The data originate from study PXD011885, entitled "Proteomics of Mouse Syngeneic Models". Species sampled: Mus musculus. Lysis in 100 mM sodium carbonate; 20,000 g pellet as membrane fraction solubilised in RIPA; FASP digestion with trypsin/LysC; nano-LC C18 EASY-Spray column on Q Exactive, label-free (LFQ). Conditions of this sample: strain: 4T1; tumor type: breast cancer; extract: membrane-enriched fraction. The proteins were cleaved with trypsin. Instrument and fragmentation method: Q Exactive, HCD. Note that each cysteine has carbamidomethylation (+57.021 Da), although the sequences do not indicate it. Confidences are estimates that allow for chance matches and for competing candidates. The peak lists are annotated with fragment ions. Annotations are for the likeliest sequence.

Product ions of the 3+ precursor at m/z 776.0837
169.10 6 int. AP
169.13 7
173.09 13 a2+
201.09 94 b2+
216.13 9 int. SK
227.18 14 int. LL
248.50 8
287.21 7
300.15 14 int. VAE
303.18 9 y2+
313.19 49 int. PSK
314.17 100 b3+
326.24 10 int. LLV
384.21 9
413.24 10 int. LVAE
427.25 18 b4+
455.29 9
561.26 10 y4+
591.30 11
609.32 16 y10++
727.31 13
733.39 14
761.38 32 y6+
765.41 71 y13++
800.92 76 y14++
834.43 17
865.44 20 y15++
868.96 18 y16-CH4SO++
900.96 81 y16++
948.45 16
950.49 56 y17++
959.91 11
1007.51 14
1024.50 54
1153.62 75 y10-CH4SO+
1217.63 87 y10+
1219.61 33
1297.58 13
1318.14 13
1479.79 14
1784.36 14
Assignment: AELLVAEAPSKPIM[Oxidation]VTVEEQR, secure, 99%
Formula: C101H172N26O34S
Calculated mass: 2325.2250 Da
Precursor mass error: +1.8 ppm
Bonds covered: 11 of 20
Species: Mus musculus
Neutral mass: 2325.229 Da